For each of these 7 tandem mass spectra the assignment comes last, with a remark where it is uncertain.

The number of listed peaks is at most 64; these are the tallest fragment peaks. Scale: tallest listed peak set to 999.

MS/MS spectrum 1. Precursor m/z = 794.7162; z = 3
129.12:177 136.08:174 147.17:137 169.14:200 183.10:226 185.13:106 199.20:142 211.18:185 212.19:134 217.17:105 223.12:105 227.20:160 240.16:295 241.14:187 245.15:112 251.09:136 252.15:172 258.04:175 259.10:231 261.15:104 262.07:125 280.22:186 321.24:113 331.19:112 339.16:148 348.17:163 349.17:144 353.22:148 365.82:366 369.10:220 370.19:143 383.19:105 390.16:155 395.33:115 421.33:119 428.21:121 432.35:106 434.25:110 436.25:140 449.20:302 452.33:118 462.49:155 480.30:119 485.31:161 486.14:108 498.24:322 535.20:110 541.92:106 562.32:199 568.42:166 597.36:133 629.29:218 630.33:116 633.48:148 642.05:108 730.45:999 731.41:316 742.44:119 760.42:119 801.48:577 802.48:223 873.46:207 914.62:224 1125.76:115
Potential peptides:
1. EQEEMLLMSS(+79.97)PLIAPAITNSK, 95%
2. EQEEMLLMS(+79.97)SPLIAPAITNSK, 5%
Error: +0.3 ppm | Explained intensity: 48%
Identified fragments under the best match: [(129.12, "y1-H2O"), (147.17, "y1"), (217.17, "y2-NH3"), (240.16, "b2-H2O"), (258.04, "b2"), (331.19, "y3-NH3"), (348.17, "y3"), (365.82, "y7²⁺"), (449.20, "y4"), (498.24, "b4-H2O"), (562.32, "y5"), (597.36, "y12-H3PO4²⁺"), (629.29, "b11-H3PO4²⁺ or b5-H2O"), (633.48, "y6"), (730.45, "y7"), (731.41, "y7 M+1"), (760.42, "b6"), (801.48, "y8"), (802.48, "y8 M+1"), (873.46, "b7"), (914.62, "y9")]

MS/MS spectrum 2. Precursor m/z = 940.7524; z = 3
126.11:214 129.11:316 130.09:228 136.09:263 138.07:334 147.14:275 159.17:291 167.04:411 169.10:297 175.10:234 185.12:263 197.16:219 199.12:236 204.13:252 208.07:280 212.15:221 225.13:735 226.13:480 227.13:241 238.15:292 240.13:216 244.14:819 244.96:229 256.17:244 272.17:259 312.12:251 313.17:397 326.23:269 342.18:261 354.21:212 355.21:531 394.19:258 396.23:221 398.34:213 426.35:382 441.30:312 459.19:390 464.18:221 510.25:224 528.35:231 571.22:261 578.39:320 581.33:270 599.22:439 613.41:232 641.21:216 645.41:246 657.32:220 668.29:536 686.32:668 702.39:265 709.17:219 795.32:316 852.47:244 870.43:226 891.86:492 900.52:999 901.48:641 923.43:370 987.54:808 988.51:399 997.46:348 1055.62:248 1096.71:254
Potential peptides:
1. SHSESASPSALSSS(+79.97)PNNLSPTGWSQPK, 55%
2. SHSESASPSALSS(+79.97)SPNNLSPTGWSQPK, 20%
3. SHSESASPSALS(+79.97)SSPNNLSPTGWSQPK, 10%
4. SHSESASPSALSSSPNNLS(+79.97)PTGWSQPK, 5%
Identified fragments under the best match: [(129.11, "y1-H2O"), (147.14, "y1"), (159.17, "imm W"), (197.16, "a2"), (225.13, "b2"), (244.14, "y2"), (312.12, "b3"), (354.21, "y3-H2O"), (441.30, "b4"), (459.19, "y4"), (510.25, "b5-H2O"), (571.22, "b12²⁺ or a6"), (581.33, "b6-H2O"), (599.22, "b6"), (645.41, "y5"), (668.29, "b7-H2O"), (686.32, "b7"), (702.39, "y6"), (870.43, "b9"), (900.52, "y8"), (901.48, "y8 M+1"), (923.43, "b10-H2O"), (987.54, "y9"), (988.51, "y9 M+1")]

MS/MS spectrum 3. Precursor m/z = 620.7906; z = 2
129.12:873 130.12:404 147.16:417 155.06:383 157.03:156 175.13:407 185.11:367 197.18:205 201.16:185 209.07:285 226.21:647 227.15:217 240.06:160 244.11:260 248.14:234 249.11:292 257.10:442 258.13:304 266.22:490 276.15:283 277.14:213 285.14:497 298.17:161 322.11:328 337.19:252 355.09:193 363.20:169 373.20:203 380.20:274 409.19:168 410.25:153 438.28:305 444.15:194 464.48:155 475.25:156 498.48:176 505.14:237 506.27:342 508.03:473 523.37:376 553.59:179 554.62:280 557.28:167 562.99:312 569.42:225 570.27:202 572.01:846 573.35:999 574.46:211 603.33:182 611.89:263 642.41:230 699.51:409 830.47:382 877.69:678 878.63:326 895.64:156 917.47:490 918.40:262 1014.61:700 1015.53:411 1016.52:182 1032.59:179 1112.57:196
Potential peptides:
1. KPSMGS(+79.97)PSLTR, 98%
Error: -1.3 ppm | Explained intensity: 38%
Identified fragments: [(175.13, "y1"), (209.07, "b2-NH3"), (226.21, "b2"), (276.15, "y2"), (285.14, "a3"), (444.15, "b4"), (508.03, "y10-H3PO4²⁺ or y9²⁺"), (572.01, "p-H3PO4²⁺"), (573.35, "y5"), (574.46, "y5 M+1"), (611.89, "p-H2O²⁺"), (642.41, "y6-H3PO4"), (699.51, "y7-H3PO4"), (830.47, "y8-H3PO4"), (917.47, "y9-H3PO4"), (918.40, "y9-H3PO4 M+1"), (1014.61, "y10-H3PO4"), (1112.57, "y10")]

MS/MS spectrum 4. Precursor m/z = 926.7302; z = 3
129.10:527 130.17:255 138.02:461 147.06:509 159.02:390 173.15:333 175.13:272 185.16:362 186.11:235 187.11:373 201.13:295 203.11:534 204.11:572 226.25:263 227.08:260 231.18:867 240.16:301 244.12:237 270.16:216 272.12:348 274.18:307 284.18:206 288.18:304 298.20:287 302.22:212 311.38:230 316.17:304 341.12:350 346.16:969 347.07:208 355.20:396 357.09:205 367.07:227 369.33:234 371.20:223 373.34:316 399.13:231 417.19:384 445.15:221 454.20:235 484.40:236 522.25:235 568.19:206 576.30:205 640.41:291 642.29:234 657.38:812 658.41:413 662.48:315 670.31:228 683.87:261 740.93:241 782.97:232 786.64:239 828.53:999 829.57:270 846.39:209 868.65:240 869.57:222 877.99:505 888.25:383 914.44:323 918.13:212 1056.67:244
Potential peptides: no reliable match

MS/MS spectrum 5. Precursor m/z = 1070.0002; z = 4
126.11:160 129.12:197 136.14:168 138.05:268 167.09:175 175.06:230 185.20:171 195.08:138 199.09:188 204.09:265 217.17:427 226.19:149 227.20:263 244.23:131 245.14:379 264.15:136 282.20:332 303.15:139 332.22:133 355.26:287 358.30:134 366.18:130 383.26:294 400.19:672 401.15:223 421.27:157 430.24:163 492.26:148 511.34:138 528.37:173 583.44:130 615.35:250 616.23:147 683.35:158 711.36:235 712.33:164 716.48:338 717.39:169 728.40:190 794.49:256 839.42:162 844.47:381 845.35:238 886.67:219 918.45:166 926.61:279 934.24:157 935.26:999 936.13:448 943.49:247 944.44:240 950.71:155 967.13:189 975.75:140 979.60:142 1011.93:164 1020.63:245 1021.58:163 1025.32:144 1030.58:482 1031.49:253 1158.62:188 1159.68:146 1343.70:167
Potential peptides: no peptide assigned

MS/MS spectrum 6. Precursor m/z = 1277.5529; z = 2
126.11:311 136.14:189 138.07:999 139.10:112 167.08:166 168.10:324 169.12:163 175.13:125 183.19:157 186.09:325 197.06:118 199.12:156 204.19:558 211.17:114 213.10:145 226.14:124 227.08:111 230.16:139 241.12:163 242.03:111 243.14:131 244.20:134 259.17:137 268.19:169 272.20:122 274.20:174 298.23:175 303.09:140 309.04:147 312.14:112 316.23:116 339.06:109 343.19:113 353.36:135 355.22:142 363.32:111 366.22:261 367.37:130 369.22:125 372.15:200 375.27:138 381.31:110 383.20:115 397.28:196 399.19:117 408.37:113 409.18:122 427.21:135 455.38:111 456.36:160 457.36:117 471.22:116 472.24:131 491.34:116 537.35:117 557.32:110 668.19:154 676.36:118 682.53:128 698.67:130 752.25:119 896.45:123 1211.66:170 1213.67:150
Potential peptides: none found

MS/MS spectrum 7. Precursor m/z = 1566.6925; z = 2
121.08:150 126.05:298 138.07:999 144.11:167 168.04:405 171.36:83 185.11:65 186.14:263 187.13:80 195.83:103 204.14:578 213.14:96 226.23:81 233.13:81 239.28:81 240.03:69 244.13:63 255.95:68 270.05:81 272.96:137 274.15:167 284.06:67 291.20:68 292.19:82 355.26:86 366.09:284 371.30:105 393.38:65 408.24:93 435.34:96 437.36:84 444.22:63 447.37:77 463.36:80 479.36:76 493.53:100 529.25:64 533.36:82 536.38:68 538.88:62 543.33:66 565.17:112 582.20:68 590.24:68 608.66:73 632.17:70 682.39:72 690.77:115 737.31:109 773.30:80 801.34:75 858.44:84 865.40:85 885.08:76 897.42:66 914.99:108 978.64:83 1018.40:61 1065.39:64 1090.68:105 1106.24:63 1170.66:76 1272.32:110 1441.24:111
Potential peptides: not identified

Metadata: Sample species: Mus musculus. Spectra from Orbitrap Fusion Lumos. MS2 resolution: low (0.5 m/z tolerance).